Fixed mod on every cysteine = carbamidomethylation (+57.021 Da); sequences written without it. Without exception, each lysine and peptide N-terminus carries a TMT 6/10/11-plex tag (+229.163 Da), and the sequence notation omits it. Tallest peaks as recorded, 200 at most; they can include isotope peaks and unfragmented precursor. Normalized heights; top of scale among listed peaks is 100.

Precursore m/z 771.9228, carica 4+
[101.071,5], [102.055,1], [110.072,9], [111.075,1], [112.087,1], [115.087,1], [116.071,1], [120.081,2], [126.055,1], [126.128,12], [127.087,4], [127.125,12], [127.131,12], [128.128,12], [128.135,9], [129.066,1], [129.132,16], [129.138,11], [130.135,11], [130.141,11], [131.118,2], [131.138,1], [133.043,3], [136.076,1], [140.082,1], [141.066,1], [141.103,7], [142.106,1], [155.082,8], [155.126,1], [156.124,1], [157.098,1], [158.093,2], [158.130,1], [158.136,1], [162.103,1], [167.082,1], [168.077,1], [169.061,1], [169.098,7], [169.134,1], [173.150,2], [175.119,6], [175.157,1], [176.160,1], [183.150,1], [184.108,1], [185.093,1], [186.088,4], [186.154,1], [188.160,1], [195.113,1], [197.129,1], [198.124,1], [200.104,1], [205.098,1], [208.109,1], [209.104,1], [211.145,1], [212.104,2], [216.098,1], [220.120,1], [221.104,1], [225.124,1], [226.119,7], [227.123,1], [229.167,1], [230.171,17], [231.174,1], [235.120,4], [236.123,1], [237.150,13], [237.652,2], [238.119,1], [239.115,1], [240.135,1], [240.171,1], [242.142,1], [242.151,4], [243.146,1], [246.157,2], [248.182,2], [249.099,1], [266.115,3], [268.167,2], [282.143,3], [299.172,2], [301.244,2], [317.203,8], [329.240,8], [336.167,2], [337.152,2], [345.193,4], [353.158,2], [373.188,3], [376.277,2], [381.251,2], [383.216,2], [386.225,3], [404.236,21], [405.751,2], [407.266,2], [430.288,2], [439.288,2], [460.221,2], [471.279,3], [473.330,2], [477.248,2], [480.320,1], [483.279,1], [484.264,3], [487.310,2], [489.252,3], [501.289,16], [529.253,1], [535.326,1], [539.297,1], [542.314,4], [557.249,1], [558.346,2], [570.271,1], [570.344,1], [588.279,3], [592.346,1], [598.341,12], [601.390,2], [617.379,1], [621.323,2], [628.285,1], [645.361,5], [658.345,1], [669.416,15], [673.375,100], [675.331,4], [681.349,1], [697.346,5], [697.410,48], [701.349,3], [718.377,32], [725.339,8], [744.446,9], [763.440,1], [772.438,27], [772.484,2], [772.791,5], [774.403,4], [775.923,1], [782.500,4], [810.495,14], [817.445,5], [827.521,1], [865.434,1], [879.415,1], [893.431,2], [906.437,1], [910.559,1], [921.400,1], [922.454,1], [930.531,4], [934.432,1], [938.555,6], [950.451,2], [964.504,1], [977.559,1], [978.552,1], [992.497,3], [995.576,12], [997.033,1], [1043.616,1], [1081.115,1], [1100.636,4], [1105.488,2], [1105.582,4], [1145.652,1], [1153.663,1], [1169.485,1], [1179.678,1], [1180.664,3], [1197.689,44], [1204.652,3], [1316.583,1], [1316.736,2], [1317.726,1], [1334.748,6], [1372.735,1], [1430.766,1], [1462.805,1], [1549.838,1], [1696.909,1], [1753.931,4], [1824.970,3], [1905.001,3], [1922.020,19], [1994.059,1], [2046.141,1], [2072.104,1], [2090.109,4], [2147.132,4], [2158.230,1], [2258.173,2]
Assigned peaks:
- 101.071: Imm-Q
- 110.072: Imm-H
- 111.075: Imm-H isotope
- 112.087: Imm-R-NH3
- 120.081: Imm-F
- 126.128: reporter
- 127.087: int(GP-CO)
- 127.125: reporter
- 127.131: reporter
- 128.128: reporter
- 128.135: reporter
- 129.066: int(AG)
- 129.132: reporter
- 129.138: reporter
- 130.135: reporter
- 130.141: reporter
- 131.138: reporter
- 141.103: int(PA-CO)
- 142.106: int(PA-CO) isotope
- 155.082: int(GP)
- 157.098: int(SP-CO)
- 158.093: y1-NH3
- 167.082: int(SP-H2O)
- 169.098: int(PA)
- 169.134: int(PV-CO)
- 175.119: y1
- 185.093: int(SP)
- 186.088: int(QG)
- 195.113: int(PP)
- 197.129: int(PV)
- 205.098: int(GF)
- 209.104: int(HA)
- 216.098: int(SQ)
- 221.104: int(HT-H2O)
- 226.119: int(GPA)
- 227.123: int(GPA) isotope
- 230.171: tag ion
- 231.174: tag ion isotope
- 235.120: int(HP)
- 236.123: int(HP) isotope
- 239.115: int(HT)
- 240.135: int(APA)
- 242.151: int(LQ)
- 246.157: y2
- 268.167: int(PGL)
- 299.172: int(LQG)
- 317.203: b1
- 336.167: int(PHT)
- 353.158: int(SQH)
- 373.188: int(PAGF)
- 381.251: int(PGLL)
- 383.216: y3
- 386.225: b2-H2O
- 404.236: b2
- 407.266: int(PPVL)
- 460.221: int(PAGFS)
- 480.320: int(PGLLV)
- 483.279: b3-H2O
- 484.264: y4
- 501.289: b3
- 535.326: int(PPVLQ)
- 570.344: a4
- 588.279: int(PAGFSQ)
- 592.346: int(PPVLQG)
- 598.341: b4
- 621.323: y5
- 669.416: a5
- 697.410: b5
- 701.349: y6-NH3
- 718.377: y6
- 782.500: a6
- 810.495: b6
- 817.445: y7
- 910.559: a7
- 930.531: y8
- 938.555: b7
- 977.559: b8-H2O
- 978.552: b8-NH3
- 995.576: b8
- 997.033: y19^2
- 1043.616: y9
- 1100.636: y10
- 1145.652: b10-H2O
- 1179.678: y11-H2O
- 1180.664: y11-NH3
- 1197.689: y11
- 1316.736: y12-H2O
- 1334.748: y12
- 1462.805: y13
- 1549.838: y14
- 1696.909: y15
- 1753.931: y16
- 1824.970: y17
- 1905.001: y18-NH3
- 1922.020: y18
- 2072.104: y20-H2O
- 2090.109: y20
- 2147.132: y21
- 2258.173: y22-NH3
ID: SSPPVLQGPAPAGFSQHPGLLVPHTHAR
Assignment confidence: high
Modified residues: only the fixed ones
Elemental formula: C137[13C]4H219N40[15N]O37
Explained intensity: 64%
Bond coverage: 27 of 27
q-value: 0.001
Organism: Homo sapiens
Residues whose order the peaks leave open: none

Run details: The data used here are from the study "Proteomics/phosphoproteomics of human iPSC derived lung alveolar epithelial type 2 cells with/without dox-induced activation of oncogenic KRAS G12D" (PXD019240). The sample was obtained from Homo sapiens. Sample conditions: strain: iPSC line with NKX2-1 GFP and SFTPC tdTomato reporters; material: iPSC-derived alveolar epithelial type 2 cells; genotype: doxycycline-inducible KRAS G12D in AAVS1; extract: whole proteome; tmt mix: doxycycline vs vehicle. The proteins underwent trypsin digestion. The measurements were made on Q Exactive HF-X. Processing: isotope clusters collapsed and converted to charge 1; other peaks left as measured.